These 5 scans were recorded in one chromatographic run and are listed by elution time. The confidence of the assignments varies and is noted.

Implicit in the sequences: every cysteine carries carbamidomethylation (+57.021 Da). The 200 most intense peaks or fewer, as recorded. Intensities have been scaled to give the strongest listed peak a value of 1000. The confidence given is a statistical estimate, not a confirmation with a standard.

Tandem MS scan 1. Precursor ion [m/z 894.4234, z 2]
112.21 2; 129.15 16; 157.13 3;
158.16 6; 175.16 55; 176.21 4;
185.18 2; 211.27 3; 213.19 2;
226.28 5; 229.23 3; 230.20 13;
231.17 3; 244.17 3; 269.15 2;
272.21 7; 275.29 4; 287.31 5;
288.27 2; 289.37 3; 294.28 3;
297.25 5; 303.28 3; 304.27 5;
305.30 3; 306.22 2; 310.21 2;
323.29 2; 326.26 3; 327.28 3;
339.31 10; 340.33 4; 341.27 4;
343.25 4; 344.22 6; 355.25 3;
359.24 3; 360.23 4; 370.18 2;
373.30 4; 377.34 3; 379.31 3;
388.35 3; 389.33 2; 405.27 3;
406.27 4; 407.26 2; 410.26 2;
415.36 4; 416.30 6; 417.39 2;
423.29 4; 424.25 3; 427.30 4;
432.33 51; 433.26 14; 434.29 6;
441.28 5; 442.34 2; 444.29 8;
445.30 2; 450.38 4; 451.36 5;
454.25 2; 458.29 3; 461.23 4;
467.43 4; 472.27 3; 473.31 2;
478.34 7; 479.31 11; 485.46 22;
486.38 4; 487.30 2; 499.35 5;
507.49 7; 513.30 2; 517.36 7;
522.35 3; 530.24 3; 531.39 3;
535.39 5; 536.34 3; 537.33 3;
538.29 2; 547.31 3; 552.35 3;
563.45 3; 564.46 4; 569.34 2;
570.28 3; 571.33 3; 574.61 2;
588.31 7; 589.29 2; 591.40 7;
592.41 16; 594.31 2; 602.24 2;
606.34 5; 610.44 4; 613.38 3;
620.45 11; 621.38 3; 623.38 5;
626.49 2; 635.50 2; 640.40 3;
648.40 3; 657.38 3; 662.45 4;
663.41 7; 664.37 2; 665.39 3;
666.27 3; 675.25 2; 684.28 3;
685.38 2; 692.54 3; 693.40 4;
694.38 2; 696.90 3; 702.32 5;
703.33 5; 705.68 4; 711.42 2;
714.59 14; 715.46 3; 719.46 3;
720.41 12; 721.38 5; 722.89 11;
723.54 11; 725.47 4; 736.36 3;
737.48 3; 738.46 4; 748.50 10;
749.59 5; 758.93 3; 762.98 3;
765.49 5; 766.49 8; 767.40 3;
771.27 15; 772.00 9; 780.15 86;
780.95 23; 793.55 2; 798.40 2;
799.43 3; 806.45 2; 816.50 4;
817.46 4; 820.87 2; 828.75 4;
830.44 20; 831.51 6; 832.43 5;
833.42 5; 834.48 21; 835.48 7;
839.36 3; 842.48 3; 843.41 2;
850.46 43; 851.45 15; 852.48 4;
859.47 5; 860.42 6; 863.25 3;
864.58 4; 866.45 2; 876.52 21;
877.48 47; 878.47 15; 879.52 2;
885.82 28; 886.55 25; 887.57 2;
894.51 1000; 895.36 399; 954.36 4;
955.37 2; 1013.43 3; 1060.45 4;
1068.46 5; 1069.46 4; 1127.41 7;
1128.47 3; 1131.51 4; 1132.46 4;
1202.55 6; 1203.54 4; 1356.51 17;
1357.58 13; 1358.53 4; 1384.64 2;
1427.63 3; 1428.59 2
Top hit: NDNPQAASRPW[Trp->Kynurenin]DKER
ID confidence: 85%
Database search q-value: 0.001
Explained peaks:
m/z 780.15: y13(2+)
m/z 175.16: y1
m/z 432.33: y3
m/z 885.82: precursor-18(2+)
m/z 834.48: y6
m/z 1356.51: b12
m/z 433.26: y3 iso1
m/z 230.20: b2
m/z 1357.58: b12 iso1
m/z 720.41: y5-17
m/z 722.89: y12(2+)
m/z 835.48: y6 iso1
m/z 344.22: b3
m/z 158.16: y1-17
m/z 304.27: y2
m/z 623.38: b6-17
m/z 441.28: b4
m/z 721.38: y5-17 iso1
m/z 693.40: b7-18
m/z 817.46: y6-17
m/z 816.50: y6-18
m/z 423.29: b4-18
m/z 547.31: y4
m/z 737.48: y5
m/z 552.35: b5-17
m/z 326.26: b3-18
m/z 640.40: b6
m/z 157.13: y1-18
m/z 213.19: b2-17
m/z 711.42: b7
m/z 798.40: b8
m/z 569.34: b5

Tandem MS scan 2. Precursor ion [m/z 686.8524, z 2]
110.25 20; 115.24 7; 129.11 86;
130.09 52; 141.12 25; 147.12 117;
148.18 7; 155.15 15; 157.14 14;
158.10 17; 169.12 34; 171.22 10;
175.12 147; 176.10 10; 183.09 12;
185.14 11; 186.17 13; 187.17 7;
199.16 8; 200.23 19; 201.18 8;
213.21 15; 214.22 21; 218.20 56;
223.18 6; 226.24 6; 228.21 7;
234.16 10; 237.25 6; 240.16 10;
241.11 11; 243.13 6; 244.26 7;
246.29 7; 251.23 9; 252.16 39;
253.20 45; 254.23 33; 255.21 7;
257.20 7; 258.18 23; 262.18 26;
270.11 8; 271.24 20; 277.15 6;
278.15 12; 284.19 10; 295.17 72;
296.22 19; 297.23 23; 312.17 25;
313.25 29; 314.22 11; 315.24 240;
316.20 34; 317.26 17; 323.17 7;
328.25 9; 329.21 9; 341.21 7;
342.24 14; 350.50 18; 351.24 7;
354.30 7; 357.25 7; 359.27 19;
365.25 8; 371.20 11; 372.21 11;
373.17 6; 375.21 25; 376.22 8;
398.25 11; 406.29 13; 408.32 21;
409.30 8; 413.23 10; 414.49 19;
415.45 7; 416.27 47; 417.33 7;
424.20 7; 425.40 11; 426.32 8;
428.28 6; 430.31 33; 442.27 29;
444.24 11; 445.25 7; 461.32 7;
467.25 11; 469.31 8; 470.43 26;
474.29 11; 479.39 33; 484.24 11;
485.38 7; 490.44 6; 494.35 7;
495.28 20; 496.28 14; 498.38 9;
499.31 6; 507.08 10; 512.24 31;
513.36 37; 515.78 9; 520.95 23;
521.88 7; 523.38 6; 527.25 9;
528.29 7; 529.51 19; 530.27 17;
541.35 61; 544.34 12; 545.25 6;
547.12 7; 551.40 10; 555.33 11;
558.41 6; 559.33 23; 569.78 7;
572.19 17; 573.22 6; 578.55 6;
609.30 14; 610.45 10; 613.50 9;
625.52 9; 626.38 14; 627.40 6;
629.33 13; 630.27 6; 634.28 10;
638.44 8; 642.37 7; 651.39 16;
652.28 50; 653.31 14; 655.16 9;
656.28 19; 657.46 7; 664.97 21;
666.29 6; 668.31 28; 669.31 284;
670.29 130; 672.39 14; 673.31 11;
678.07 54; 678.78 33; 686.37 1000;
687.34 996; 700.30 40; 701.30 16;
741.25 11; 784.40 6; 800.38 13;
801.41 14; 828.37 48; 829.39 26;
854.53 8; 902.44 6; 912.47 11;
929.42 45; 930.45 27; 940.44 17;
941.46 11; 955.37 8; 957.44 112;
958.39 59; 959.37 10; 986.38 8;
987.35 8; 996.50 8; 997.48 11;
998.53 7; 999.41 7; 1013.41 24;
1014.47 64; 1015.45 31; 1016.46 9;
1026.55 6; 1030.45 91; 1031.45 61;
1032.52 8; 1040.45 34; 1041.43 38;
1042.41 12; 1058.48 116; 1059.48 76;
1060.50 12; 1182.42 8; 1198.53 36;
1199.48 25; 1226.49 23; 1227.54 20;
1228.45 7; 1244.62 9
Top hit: RPW[Trp->Kynurenin]QGAQETPAK
ID confidence: 90%
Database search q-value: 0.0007
Explained peaks:
m/z 315.24: y3
m/z 147.12: y1
m/z 1058.48: b9
m/z 957.44: b8
m/z 129.11: a1
m/z 1059.48: b9 iso1
m/z 958.39: b8 iso1
m/z 218.20: y2
m/z 678.07: precursor-18(2+)
m/z 828.37: b7
m/z 929.42: y9
m/z 700.30: b6
m/z 1041.43: b9-17
m/z 1040.45: b9-18
m/z 479.39: b8(2+)
m/z 930.45: y9 iso1
m/z 829.39: b7 iso1
m/z 297.23: y3-18
m/z 1226.49: b11
m/z 1227.54: b11 iso1
m/z 940.44: b8-17
m/z 701.30: b6 iso1
m/z 801.41: y8
m/z 629.33: b5
m/z 1042.41: b9-17 iso1
m/z 544.34: a4
m/z 912.47: y9-17
m/z 555.33: b4-17
m/z 941.46: b8-17 iso1
m/z 444.24: b3
m/z 398.25: y4-18
m/z 527.25: y5-18
m/z 630.27: b5 iso1
m/z 784.40: y8-17

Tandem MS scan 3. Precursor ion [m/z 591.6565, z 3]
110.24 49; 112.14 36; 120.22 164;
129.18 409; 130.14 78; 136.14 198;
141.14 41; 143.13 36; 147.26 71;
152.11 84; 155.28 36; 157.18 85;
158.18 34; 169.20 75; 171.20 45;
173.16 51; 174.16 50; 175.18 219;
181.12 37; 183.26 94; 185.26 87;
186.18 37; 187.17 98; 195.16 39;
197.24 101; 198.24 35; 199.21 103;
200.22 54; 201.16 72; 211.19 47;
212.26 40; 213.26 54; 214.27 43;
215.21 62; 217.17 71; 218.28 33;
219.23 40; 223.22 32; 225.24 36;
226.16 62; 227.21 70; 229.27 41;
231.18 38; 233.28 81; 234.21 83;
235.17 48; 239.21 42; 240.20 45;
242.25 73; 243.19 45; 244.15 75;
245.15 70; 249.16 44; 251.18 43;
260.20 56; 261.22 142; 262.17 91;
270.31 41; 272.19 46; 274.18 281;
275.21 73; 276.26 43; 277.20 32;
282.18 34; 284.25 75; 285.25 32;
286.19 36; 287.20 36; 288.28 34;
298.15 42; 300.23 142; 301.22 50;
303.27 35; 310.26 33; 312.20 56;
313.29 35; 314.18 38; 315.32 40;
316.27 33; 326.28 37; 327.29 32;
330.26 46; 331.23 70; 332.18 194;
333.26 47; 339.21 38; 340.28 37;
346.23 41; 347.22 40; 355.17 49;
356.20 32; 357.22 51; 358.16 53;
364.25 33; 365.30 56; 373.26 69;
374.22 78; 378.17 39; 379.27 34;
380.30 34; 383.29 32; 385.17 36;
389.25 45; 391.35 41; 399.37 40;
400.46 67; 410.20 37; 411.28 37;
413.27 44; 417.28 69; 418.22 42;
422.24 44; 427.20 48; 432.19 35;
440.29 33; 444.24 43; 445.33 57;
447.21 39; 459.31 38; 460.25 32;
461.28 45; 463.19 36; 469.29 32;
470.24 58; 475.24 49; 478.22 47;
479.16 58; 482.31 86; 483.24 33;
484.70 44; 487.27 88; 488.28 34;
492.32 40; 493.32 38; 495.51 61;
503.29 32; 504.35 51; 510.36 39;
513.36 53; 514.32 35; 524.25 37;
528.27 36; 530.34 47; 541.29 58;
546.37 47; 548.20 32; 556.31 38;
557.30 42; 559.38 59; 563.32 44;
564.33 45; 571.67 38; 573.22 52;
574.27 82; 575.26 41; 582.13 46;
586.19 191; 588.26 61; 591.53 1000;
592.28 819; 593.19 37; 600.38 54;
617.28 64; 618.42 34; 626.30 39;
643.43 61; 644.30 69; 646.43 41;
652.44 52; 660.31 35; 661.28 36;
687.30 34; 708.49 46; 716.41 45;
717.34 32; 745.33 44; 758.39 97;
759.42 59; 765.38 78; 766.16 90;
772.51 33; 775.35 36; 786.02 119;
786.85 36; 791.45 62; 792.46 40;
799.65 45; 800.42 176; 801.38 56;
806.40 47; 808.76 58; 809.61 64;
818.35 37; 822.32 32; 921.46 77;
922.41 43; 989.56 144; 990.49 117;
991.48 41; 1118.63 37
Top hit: RSPEW[Trp->Kynurenin]SAFGIRPPLR
ID confidence: 85%
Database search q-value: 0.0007
Explained peaks:
m/z 129.18: a1
m/z 175.18: y1
m/z 120.22: imm. F
m/z 482.31: y4
m/z 244.15: b2
m/z 470.24: b4
m/z 818.35: b7
m/z 385.17: y3
m/z 660.31: b5
m/z 548.20: y10-18(2+)
m/z 469.29: y8-18(2+)

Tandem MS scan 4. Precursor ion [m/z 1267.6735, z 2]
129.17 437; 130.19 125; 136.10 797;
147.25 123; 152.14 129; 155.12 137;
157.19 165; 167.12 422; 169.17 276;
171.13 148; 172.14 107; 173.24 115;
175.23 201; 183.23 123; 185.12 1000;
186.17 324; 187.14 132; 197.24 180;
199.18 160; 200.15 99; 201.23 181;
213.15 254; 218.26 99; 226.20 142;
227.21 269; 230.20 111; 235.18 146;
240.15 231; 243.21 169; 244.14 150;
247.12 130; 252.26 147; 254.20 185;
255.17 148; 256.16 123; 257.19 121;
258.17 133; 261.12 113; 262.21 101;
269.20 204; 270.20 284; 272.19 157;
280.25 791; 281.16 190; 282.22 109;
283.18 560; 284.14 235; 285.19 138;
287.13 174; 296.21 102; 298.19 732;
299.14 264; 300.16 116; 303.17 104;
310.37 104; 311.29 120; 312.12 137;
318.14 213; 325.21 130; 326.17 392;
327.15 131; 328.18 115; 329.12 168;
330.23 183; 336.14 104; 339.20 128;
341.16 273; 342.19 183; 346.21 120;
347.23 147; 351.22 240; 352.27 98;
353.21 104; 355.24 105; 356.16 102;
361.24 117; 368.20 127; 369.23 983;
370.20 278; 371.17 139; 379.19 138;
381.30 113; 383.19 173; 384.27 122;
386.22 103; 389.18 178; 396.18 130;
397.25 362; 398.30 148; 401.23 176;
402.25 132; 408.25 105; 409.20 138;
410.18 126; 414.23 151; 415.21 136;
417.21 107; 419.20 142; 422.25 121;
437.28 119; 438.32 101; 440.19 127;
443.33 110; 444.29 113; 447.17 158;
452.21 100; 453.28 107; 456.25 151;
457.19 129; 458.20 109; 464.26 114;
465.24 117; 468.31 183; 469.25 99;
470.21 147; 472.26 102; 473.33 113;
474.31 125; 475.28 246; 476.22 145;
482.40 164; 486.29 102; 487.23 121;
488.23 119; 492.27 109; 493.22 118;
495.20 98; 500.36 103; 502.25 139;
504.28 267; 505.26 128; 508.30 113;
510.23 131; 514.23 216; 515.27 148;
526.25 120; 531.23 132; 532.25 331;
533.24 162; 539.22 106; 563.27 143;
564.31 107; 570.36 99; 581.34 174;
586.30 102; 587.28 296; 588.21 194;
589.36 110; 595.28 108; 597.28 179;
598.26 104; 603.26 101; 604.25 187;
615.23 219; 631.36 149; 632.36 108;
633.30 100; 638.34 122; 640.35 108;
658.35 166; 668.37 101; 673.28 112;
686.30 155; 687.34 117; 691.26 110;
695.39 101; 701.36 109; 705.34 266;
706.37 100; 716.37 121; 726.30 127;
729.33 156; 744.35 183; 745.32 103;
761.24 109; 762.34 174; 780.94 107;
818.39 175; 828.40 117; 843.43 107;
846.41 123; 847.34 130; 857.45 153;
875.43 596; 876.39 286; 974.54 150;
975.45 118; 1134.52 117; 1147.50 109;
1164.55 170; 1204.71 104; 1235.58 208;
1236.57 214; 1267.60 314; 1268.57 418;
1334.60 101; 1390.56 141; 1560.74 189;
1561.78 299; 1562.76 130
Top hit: VIPSIAYTEPEVAW[Trp->Kynurenin]VGLTEKEAK
ID confidence: 90%
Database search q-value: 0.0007
Explained peaks:
m/z 185.12: a2
m/z 369.23: a4
m/z 136.10: imm. Y
m/z 875.43: y8
m/z 129.17: y1-18
m/z 397.25: b4
m/z 876.39: y8 iso1
m/z 705.34: y6
m/z 213.15: b2
m/z 475.28: y4
m/z 1235.58: y11
m/z 1560.74: y14 or b14
m/z 604.25: y5
m/z 744.35: b7
m/z 818.39: y7
m/z 581.34: b6
m/z 1164.55: y10
m/z 974.54: y9 or b9
m/z 347.23: y3
m/z 563.27: b6-18
m/z 379.19: b4-18
m/z 510.23: b5
m/z 726.30: b7-18
m/z 716.37: a7
m/z 492.27: b5-18
m/z 745.32: b7 iso1
m/z 1334.60: y12
m/z 706.37: y6 iso1
m/z 218.26: y2

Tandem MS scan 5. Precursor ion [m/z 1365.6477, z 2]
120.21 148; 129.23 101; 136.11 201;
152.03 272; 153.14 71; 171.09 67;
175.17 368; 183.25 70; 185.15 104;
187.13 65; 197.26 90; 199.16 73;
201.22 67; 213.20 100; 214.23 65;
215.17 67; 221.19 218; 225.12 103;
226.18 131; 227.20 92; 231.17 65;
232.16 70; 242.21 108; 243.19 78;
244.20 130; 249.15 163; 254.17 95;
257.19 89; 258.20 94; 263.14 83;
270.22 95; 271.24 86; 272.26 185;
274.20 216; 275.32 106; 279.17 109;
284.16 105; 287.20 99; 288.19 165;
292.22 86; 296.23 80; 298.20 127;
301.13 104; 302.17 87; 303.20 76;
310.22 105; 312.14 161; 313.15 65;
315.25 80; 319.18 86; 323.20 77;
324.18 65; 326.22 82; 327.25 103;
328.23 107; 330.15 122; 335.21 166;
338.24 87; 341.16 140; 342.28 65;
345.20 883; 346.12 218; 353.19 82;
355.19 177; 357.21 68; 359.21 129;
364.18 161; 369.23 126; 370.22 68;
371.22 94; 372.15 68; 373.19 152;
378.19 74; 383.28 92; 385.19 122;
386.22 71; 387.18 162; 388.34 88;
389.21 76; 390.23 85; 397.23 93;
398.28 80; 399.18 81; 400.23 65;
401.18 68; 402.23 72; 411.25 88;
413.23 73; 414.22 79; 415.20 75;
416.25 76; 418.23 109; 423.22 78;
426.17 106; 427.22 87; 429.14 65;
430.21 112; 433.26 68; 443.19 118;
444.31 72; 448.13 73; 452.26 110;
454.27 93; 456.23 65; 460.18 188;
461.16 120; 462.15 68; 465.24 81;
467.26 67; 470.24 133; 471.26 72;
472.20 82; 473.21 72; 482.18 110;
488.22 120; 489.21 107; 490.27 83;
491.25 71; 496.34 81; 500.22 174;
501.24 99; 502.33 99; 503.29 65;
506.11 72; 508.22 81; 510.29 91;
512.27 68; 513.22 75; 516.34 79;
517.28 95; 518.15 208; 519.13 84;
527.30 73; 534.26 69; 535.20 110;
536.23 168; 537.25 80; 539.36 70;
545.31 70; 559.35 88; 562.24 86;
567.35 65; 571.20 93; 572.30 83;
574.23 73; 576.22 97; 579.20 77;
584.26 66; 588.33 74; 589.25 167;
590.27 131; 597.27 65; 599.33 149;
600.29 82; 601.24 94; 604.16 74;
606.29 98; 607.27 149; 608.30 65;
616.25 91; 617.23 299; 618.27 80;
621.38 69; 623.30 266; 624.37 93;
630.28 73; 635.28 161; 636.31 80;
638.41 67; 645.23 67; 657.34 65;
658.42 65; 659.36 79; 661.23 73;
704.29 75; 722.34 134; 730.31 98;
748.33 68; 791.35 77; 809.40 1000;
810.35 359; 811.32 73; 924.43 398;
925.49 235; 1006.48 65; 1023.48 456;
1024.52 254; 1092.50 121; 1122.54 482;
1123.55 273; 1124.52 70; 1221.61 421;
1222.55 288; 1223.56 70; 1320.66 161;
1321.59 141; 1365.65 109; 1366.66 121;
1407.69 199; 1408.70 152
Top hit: TFDN[Deamidated]GVICASEQSVVVVDSVYDAVR
ID confidence: 80%
Could also be: TFDNGVICASEQ[Deamidated]SVVVVDSVYDAVR, 10%
Positional isomers that this scan does not fully resolve.
Explained peaks (top candidate):
m/z 809.40: y7
m/z 345.20: y3
m/z 1122.54: y10
m/z 1023.48: y9
m/z 1221.61: y11
m/z 924.43: y8
m/z 175.17: y1
m/z 810.35: y7 iso1
m/z 617.23: b6-18
m/z 1222.55: y11 iso1
m/z 1123.55: y10 iso1
m/z 623.30: y5
m/z 1024.52: y9 iso1
m/z 925.49: y8 iso1
m/z 221.19: a2
m/z 274.20: y2
m/z 518.15: b5-18
m/z 136.11: imm. Y
m/z 1407.69: y13
m/z 460.18: y4
m/z 536.23: b5
m/z 249.15: b2
m/z 1320.66: y12
m/z 364.18: b3
m/z 635.28: b6
m/z 1408.70: y13 iso1
m/z 607.27: a6
m/z 1321.59: y12 iso1
m/z 722.34: y6
m/z 443.19: y4-17
m/z 606.29: y5-17
m/z 730.31: b7-18
m/z 624.37: y5 iso1
m/z 508.22: a5
m/z 537.25: b5 iso1
m/z 636.31: b6 iso1
m/z 791.35: y7-18
m/z 748.33: b7
m/z 231.17: b2-18
m/z 1006.48: y9-17

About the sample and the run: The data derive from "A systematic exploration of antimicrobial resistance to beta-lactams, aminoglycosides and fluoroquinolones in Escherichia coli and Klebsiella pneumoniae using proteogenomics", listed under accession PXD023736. Sample: Escherichia coli. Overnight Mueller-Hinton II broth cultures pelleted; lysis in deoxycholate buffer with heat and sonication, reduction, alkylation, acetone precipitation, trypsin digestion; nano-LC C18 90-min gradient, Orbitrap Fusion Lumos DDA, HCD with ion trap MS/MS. Protease: trypsin. Fragmentation: HCD; instrument: Orbitrap Fusion Lumos. MS2 resolution: low (0.5 m/z tolerance).